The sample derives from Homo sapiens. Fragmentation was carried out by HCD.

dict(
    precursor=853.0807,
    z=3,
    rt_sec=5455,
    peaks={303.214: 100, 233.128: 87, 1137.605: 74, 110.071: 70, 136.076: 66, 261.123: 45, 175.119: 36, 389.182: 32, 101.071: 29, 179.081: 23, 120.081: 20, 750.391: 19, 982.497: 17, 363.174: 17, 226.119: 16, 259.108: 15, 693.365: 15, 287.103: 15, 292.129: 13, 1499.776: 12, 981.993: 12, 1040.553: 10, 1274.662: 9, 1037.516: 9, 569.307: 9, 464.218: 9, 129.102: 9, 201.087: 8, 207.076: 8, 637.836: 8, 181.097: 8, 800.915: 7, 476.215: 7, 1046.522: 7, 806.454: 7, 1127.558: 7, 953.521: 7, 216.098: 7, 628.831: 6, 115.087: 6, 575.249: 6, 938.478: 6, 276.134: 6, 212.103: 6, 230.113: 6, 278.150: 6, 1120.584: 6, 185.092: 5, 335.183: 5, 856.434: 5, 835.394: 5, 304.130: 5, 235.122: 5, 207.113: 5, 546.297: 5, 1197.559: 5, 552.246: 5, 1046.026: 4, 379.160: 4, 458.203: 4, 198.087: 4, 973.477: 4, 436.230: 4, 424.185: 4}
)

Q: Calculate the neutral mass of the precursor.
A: The value is 2556.220 Da, the product of (m/z − 1.00728) and 3.

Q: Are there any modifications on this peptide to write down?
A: Yes, it bears carbamylation on the N-terminus.

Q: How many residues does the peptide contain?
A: A total of 20 residues.

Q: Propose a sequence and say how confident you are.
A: (carb)-YPYQSFQTPQHPSFLFQDKR
How sure: 0.99

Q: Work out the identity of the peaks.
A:
y1	175.119
y2	303.214
y4	546.297
y5	693.365
y6	806.454
y7	953.521
y8	1040.553
y9	1137.605
y9^2	569.307
y10	1274.662
y10^2	637.836
y12	1499.776
y12^2	750.391
y13^2	800.915
y15^2	938.478
y16^2	981.993
y17^2	1046.026
y18^2	1127.558
b1	207.076
b2	304.130
y9-17	1120.584
y10-18^2	628.831
y14-17^2	856.434
y16-17^2	973.477
y17-17^2	1037.516
a1	179.081
a2	276.134
int. PS	185.092
int. QS-18	198.087
int. QT-18	212.103
int. QS	216.098
int. PQ	226.119
int. QT	230.113
int. PY-28	233.128
int. PY	261.123
int. YQ	292.129
int. YQS	379.160
int. PYQ	389.182
int. PYQS	476.215
imm Q	101.071
imm H	110.071
imm F	120.081
imm Y	136.076
y16^2 isotope	982.497
y17^2 isotope	1046.522

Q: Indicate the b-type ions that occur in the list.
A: b1 and b2.